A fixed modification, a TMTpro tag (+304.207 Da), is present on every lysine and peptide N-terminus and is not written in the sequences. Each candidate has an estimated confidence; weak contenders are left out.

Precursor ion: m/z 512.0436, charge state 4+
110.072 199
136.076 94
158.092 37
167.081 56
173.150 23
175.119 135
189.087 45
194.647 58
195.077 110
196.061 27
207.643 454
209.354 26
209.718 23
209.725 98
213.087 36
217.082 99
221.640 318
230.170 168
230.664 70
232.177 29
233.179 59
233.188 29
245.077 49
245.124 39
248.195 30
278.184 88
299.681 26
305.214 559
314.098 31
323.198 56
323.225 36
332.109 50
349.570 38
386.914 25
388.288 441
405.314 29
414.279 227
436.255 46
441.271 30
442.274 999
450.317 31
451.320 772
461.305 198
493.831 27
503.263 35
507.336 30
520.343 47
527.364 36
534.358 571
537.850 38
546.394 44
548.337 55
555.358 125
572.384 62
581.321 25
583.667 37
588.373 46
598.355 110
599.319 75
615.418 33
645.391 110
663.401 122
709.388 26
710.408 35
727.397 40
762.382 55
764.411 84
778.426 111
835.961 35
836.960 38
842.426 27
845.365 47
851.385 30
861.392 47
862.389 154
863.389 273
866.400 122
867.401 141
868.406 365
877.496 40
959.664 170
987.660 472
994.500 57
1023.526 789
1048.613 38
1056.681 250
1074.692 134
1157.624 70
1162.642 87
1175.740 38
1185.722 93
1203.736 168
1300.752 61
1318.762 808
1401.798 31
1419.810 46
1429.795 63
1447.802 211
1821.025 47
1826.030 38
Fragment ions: [(442.274, "b1"), (1318.762, "b6"), (451.320, "y1"), (534.358, "y2-CH4SO"), (305.214, "intact tag"), (987.660, "b3"), (221.640, "b1++"), (1056.681, "b4-H2O"), (414.279, "a1"), (1447.802, "b7"), (110.072, "H immonium"), (959.664, "a3"), (1203.736, "b5"), (1074.692, "b4"), (555.358, "b2"), (663.401, "y3-CH4SO"), (778.426, "y4-CH4SO"), (598.355, "y2"), (217.082, "int(SE)"), (1185.722, "b5-H2O"), (278.184, "b2++"), (764.411, "int(KSED)"), (1429.795, "b7-H2O"), (1300.752, "b6-H2O"), (994.500, "y6-CH4SO"), (332.109, "int(SED)"), (245.077, "int(ED)"), (520.343, "int(KS)"), (1419.810, "a7"), (189.087, "int(SE-CO)"), (546.394, "int(LK)"), (727.397, "y3"), (1175.740, "a5"), (537.850, "b4++"), (527.364, "a2"), (314.098, "int(SED-H2O)"), (842.426, "y4"), (709.388, "y3-H2O"), (299.681, "y2++")]
Peptide matches:
1) HLKSEDEM[Oxidation]K (0.99)
Modified residues: oxidation on M8 | Elemental formula: C70[13C]21H152N16[15N]6O27S | Calculated monoisotopic mass: 2044.1445 Da | Mass error: +0.4 ppm | Intensity explained: 57% | Cleavages seen: 8 of 8 | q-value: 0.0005 | Protein match: Myoglobin (MB, P02144) | Neutral mass: 2044.145 Da

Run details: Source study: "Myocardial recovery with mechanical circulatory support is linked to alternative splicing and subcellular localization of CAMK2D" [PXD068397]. The biological source of the sample is Homo sapiens. Proteolytic enzyme: trypsin. These spectra were measured on Q Exactive HF-X. Where isotope peaks gave a fragment's charge, it was converted to its singly charged m/z.